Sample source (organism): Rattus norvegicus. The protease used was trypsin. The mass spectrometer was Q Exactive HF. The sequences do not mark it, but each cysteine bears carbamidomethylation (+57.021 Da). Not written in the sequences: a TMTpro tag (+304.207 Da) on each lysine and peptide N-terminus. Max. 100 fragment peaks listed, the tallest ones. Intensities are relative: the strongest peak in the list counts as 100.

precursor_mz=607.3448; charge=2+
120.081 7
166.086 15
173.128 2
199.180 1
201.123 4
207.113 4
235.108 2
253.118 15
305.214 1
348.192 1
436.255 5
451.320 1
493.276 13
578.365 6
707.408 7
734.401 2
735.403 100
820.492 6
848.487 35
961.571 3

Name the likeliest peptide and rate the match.
MGIEILSF
Estimated probability: 99%

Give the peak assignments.
166.086 y1, 253.118 y2, 436.255 b1, 493.276 b2, 735.403 b4, 848.487 b5, 961.571 b6, 235.108 y2-H2O, 348.192 y3-H2O, 578.365 a3, 707.408 a4, 820.492 a5, 173.128 internal LS-CO, 201.123 internal LS, 120.081 immonium F, 305.214 cleaved tag